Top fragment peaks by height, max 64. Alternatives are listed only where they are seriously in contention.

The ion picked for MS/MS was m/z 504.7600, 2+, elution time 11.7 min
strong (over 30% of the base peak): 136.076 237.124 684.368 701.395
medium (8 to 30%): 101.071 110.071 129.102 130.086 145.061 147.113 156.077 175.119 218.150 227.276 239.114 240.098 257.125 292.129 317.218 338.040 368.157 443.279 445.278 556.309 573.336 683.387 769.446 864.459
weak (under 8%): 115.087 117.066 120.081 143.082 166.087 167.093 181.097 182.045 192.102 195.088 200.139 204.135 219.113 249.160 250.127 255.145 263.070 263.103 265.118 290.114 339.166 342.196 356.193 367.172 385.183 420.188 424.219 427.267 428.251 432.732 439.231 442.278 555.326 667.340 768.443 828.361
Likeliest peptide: [+43.0058]-TYQQQVAK, probability 90%
Precursor mass error: +1.8 ppm | Neutral mass: 1007.505 Da
Ions assigned: 147.11 -> y1, 218.15 -> y2, 317.22 -> y3, 445.28 -> y4, 573.34 -> y5, 701.40 -> y6, 864.46 -> y7, 432.73 -> y7++, 145.06 -> b1, 129.10 -> y1-H2O, 130.09 -> y1-NH3, 200.14 -> y2-H2O, 427.27 -> y4-H2O, 428.25 -> y4-NH3, 556.31 -> y5-NH3, 684.37 -> y6-NH3, 424.22 -> y7-NH3++, 290.11 -> b2-H2O, 117.07 -> a1, 257.13 -> QQ internal, 292.13 -> YQ internal, 356.19 -> QQV internal, 385.18 -> QQQ internal, 420.19 -> YQQ internal, 101.07 -> imm. Q, 136.08 -> imm. Y

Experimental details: Enzyme: trypsin. Fragmentation type: HCD.